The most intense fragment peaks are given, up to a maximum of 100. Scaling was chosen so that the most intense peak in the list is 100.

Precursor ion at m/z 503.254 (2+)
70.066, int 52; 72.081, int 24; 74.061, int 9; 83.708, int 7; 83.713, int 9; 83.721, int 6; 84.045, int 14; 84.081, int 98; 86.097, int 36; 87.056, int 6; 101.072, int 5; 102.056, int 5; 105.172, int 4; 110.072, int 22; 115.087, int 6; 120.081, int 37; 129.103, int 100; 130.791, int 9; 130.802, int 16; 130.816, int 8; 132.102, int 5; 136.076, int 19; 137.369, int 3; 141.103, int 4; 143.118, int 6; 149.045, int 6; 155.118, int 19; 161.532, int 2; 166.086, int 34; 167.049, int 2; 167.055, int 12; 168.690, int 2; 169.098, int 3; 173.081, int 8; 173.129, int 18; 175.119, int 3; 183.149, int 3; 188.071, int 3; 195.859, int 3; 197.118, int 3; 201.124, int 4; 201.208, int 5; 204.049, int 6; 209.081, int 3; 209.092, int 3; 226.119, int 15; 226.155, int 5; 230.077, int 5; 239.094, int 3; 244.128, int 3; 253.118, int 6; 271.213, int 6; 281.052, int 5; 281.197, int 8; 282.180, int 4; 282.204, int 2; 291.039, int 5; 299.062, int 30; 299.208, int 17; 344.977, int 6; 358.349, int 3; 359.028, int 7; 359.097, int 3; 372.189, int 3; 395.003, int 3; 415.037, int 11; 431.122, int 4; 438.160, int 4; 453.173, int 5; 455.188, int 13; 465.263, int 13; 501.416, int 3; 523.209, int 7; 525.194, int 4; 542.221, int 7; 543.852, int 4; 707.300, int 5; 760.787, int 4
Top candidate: KVAPQNDSF
Est. probability: 0.80
Precursor neutral mass: 1004.493 Da
Identified fragments:
m/z 70.07: imm(P)
m/z 72.08: imm(V)
m/z 84.05: imm(Q-NH3)
m/z 84.08: imm(K-NH3)
m/z 87.06: imm(N)
m/z 101.07: imm(Q)
m/z 120.08: imm(F)
m/z 166.09: y1
m/z 253.12: y2
m/z 271.21: a3
m/z 281.20: b3-H2O
m/z 282.18: b3-NH3
m/z 299.21: b3
m/z 455.19: int PQND
m/z 542.22: int PQNDS
m/z 707.30: y6

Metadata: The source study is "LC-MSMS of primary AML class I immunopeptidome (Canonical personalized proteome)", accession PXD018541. The biological material was derived from Homo sapiens. Conditions of this sample: material: leukemic blasts; clinical group: acute myeloid leukemia; extract: MHC class I peptides. Digestion enzyme: none used. Which instrument? Q Exactive HF.